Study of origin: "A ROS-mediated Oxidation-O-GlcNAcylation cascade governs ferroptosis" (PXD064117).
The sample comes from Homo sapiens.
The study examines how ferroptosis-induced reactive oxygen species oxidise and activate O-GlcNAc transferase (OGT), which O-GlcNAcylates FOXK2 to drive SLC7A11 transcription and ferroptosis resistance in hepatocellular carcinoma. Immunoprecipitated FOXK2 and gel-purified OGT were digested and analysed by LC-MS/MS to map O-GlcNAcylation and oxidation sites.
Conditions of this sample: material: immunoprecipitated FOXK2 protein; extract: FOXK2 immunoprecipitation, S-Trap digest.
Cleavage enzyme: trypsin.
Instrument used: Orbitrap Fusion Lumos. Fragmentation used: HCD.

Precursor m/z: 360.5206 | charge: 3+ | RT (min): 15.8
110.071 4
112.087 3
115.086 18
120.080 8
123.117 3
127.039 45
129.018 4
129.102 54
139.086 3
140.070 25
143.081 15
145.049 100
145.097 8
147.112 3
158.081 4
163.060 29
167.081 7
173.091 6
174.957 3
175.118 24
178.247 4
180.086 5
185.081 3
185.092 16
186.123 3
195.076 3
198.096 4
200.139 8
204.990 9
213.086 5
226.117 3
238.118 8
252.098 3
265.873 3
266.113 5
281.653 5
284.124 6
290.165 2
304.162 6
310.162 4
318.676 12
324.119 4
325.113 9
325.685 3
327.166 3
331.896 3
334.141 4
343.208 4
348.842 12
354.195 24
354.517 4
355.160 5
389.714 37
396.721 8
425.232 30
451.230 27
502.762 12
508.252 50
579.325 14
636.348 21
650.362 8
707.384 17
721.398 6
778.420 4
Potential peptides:
1. ETAAAK(+57.02)FER (leaning, 65%)
2. ETAAAKFE(+57.02)R (doubtful, 5%)
What each peak is for the first candidate:
y(6)(2+): 389.714
y(7)(2+): 425.232
y(3): 451.230
y(1): 175.118
y(5)(2+): 354.195
y(4): 636.348
y(5): 707.384
y(4)(2+): 318.676
Imm-F: 120.080
b(3)-18: 284.124
y(2): 304.162
b(2)-18: 213.086
b(4)-18: 355.160
y(6): 778.420
y(4)-17(2+): 310.162
prec-18(3+): 354.517
y(3)(2+): 226.117
Imm-R-17: 112.087